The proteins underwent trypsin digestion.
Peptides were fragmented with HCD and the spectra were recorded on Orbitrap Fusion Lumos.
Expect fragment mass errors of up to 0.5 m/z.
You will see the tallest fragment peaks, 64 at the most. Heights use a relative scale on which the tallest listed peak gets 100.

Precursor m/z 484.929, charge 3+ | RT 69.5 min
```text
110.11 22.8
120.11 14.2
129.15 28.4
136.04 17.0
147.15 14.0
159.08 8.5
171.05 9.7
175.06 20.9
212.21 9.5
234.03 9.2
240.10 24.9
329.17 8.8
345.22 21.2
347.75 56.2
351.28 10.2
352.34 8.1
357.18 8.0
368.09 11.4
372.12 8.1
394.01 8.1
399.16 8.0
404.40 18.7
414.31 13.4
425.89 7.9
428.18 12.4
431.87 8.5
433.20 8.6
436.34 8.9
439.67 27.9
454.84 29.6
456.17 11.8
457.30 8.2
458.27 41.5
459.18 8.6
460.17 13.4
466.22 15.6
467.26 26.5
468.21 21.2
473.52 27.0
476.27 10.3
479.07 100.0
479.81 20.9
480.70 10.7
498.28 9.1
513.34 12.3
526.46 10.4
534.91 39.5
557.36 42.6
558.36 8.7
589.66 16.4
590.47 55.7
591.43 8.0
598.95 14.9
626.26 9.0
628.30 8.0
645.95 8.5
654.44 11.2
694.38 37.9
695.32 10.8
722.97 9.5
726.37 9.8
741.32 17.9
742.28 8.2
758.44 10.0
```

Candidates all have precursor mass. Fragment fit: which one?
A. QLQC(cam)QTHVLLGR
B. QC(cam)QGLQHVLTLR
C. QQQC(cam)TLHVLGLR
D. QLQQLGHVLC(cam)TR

C = QQQC(cam)TLHVLGLR.

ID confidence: 99%
Peak assignments: 110.11 imm(H); 175.06 y1; 240.10 b2-NH3; 345.22 y3; 347.75 y6++; 357.18 a3 or y9+++; 368.09 b3-NH3; 404.40 y7++; 454.84 y8++; 458.27 y4; 459.18 y4 M+1; 479.07 precursor-H2O+++; 498.28 b8++; 534.91 y9++; 557.36 y5; 558.36 y5 M+1; 598.95 y10++; 694.38 y6; 695.32 y6 M+1; 741.32 b6-H2O; 742.28 b6-H2O M+1